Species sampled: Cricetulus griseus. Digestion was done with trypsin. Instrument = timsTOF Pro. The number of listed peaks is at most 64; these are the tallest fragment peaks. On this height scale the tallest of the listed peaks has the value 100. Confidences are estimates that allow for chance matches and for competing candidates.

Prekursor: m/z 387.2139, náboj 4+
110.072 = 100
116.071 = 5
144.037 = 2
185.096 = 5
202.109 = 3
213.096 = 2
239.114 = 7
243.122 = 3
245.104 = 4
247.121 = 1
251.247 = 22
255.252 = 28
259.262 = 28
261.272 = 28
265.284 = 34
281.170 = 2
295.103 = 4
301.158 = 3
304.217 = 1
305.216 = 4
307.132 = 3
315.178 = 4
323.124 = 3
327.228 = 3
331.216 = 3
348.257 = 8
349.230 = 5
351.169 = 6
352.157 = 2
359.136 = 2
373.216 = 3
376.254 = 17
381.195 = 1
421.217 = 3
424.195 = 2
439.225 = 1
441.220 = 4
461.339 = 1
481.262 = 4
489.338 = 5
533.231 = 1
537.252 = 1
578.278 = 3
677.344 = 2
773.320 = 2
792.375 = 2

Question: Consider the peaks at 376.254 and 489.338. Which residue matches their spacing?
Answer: Between the peaks lies a gap of 113.084, matching leucine or isoleucine (L/I), for which the residue mass is 113.084.

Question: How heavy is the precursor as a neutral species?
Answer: First m/z − 1.00728, then × 4: 1544.826 Da.

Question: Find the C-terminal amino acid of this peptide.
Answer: It is arginine (R).

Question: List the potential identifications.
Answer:
- [TMTpro]-ALAPPDVHHER	probable

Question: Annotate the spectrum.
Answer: {"immonium H": 110.072, "tag ion": 305.216, "a1": 348.257, "b1": 376.254, "y3-NH3": 424.195, "y3": 441.220, "a2": 461.339, "b2": 489.338, "y4": 578.278, "y5": 677.344, "y6": 792.375}